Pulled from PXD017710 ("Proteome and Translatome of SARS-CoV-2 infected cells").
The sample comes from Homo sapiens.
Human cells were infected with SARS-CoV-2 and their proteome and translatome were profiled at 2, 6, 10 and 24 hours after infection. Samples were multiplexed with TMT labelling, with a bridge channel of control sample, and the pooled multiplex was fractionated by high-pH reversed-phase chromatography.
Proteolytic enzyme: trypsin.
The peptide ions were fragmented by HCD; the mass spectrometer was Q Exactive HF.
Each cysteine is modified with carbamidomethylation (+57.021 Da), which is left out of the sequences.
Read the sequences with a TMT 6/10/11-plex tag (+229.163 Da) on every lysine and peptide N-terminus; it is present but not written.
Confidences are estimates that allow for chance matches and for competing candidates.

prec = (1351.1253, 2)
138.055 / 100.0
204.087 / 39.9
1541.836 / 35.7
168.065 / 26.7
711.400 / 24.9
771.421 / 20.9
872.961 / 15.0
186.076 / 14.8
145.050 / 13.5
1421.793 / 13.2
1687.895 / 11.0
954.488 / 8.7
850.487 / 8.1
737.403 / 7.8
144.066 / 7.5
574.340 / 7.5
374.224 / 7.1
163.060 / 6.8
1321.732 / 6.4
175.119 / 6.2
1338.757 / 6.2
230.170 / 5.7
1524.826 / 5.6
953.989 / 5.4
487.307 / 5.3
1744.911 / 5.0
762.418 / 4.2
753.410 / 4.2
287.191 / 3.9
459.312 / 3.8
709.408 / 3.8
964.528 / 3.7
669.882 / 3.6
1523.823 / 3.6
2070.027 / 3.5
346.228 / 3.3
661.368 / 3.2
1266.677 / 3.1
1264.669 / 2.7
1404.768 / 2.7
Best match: GSLSYLN[Glycan:HexNAc2Hex5Fuc1]VTR
Assignment confidence: highly likely, 90%
Modifications: an N-glycan of composition HexNAc2Hex5Fuc1 on N7 | Chemical formula: C108[13C]4H186N17[15N]O57 | Bonds covered: 8 of 9 | Order taken from the database: V8-T9
Peak annotations:
mz,ion
138.055,HexNAc fragment oxonium
144.066,HexNAc fragment oxonium
168.065,HexNAc-2H2O oxonium
175.119,y1+
186.076,HexNAc-H2O oxonium
204.087,HexNAc oxonium
230.170,cleaved tag
287.191,b1+
346.228,a2+
374.224,b2+
459.312,a3+
487.307,b3+
574.340,b4+
669.882,Y0++
709.408,a5+
737.403,b5+
771.421,Y1++
850.487,b6+
872.961,Y2++
953.989,Y3++
954.488,Y3++ iso1
964.528,b7+
1338.757,Y0+
1541.836,Y1+
1687.895,Y1+Fuc+
1744.911,Y2+